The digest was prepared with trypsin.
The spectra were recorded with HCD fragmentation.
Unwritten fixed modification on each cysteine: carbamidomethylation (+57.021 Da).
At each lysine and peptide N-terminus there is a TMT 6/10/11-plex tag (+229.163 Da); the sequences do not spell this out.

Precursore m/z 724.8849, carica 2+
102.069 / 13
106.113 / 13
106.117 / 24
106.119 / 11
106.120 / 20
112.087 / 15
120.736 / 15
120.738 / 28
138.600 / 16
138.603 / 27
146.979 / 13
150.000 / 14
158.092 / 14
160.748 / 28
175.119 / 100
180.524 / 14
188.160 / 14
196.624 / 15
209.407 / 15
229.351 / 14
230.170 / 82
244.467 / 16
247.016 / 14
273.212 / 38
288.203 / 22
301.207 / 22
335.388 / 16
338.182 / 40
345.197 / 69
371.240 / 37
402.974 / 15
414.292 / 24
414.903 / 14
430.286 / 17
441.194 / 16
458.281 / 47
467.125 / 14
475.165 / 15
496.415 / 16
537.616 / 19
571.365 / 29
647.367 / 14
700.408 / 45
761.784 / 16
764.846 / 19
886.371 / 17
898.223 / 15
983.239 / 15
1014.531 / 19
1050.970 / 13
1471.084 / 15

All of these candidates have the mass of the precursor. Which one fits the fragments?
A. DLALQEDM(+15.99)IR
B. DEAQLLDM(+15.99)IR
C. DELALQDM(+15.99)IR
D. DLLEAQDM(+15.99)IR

D, DLLEAQDM(+15.99)IR. Matched b and y ions per candidate: 5 for A, 4 for B, 4 for C and 7 for D.

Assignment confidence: 99%
Labelled peaks:
| m/z | ion |
|---|---|
| 112.087 | imm(R-NH3) |
| 158.092 | y1-NH3 |
| 175.119 | y1 |
| 230.170 | whole tag |
| 288.203 | y2 |
| 345.197 | b1 |
| 371.240 | y3-CH4SO |
| 430.286 | a2 |
| 458.281 | b2 |
| 571.365 | b3 |
| 700.408 | b4 |
| 1014.531 | b7 |